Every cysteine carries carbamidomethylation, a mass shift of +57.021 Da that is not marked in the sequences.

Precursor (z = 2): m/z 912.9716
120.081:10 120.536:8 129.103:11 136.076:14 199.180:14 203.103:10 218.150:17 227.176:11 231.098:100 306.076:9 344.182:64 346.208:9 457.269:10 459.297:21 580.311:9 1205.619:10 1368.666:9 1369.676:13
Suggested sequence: TELIYFNDQEILQAK
Probability correct: 0.99
PTMs: none
Elemental formula: C83H129N19O27
Mass error: -1.0 ppm
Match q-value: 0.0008
Protein match: Alanyl-tRNA synthetase class IIc N-terminal domain-containing protein (H312_01536, A0A059F1N1)
Position in protein: 2-16
Precursor neutral mass: 1823.929 Da
Ion assignments: 120.08 is imm F; 129.10 is y1-H2O; 136.08 is imm Y; 199.18 is internal LI-CO; 203.10 is a2; 218.15 is y2; 227.18 is internal LI; 231.10 is b2; 344.18 is b3; 346.21 is y3; 457.27 is b4; 459.30 is y4; 1205.62 is y10; 1368.67 is y11; 1369.68 is y11 isotope

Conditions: Sample source (organism): Anncaliia algerae. The sample: material: purified polar tubes from germinated spores; extract: total extract: 2.5% SDS with 100 mM DTT. The peptides come from proteins digested with trypsin. Instrument: Q Exactive HF; fragmentation: HCD.